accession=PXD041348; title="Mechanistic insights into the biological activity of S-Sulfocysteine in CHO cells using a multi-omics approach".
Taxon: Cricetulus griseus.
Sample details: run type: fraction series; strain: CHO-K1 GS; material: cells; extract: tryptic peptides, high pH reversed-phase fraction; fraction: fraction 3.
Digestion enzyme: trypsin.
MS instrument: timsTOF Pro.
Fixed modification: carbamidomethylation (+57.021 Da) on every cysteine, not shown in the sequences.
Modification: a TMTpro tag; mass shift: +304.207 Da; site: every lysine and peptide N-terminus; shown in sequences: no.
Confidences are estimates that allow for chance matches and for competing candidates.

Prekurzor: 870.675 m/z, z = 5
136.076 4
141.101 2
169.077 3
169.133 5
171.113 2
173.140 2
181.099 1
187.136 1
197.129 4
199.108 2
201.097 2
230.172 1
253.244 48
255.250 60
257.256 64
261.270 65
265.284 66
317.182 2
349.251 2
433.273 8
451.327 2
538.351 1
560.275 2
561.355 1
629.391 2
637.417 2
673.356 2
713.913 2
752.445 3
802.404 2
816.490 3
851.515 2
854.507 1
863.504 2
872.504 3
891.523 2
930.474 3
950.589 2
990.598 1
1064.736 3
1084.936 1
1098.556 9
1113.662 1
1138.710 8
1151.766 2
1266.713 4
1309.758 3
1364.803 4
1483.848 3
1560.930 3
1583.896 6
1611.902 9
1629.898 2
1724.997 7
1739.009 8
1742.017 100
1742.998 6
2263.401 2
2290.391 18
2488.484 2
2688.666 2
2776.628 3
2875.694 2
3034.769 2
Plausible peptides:
* ASTAAKPEPVAVQKPTVTSVCSEPAQELAEGQR (90%)
Calculated monoisotopic mass: 4348.3518 Da
Bonds covered: 11 of 32
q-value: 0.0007
Protein match: PDZ and LIM domain 5 (Pdlim5, A0A8C2N4Q4)
Protein positions: 84-116
Peak annotations:
y5: 560.275
y6: 673.356
y7: 802.404
y8: 930.474
y10: 1098.556
b6: 1138.710
b8: 1364.803
b10: 1560.930
b11^2: 816.490
b19: 2776.628
b20: 2875.694
b6-NH3^2: 561.355